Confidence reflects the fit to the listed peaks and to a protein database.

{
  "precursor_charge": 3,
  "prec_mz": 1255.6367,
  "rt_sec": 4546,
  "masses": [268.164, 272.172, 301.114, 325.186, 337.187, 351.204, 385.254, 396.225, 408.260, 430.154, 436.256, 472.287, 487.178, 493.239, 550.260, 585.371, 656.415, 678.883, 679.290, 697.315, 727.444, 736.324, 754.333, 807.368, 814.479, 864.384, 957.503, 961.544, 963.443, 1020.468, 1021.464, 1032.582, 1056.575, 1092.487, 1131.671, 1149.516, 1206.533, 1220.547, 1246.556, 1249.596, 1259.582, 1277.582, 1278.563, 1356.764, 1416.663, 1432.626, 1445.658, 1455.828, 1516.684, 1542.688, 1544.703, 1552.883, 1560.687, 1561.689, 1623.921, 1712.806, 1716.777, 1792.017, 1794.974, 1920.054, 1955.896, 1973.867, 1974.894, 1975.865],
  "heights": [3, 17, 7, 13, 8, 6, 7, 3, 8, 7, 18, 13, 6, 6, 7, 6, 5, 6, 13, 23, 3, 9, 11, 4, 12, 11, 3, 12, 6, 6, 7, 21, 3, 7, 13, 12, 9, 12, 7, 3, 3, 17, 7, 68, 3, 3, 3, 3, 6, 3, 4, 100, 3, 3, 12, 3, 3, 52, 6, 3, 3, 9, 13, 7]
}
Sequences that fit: {"DGQEGPIGPP(ox)GPQGEQGVEGAPAAPVPQVAFSAALSLPR": 0.70}
What each peak is: y2 +PR 272.172; y3 +L 385.254; y4 +S 472.287; y5 +L 585.371; y6 +A 656.415; y7 +A 727.444; y8 +S 814.479; y9 +F 961.544; y10 +A 1032.582; y13 +PQV 1356.764; y13^2 678.883; y14 +V 1455.828; y15 +P 1552.883; y16 +A 1623.921; y18 +PA 1792.017; y20 +GA 1920.054; b3 +DGQ 301.114; b4 +E 430.154; b5 +G 487.178; b7 +PI 697.315; b8 +G 754.333; b11 +PP(ox)G 1021.464; b13 +PQ 1246.556; b15 +GE 1432.626; b16 +Q 1560.687; b18 +GV 1716.777; b21 +EGA 1973.867; b8-H2O 736.324; b16-H2O 1542.688; GPI internal 268.164; VPQ internal 325.186; PAAP internal 337.187; PQVA internal 396.225; PAAPV internal 436.256; PP(ox)GPQ internal 493.239; PP(ox)GPQG internal 550.260; b16 M+1 1561.689

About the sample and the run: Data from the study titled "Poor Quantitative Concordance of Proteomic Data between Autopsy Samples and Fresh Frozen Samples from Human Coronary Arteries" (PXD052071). The sample under study is from Homo sapiens. Peptides were produced with trypsin as the protease. Instrument: Q Exactive HF (fragmentation by HCD).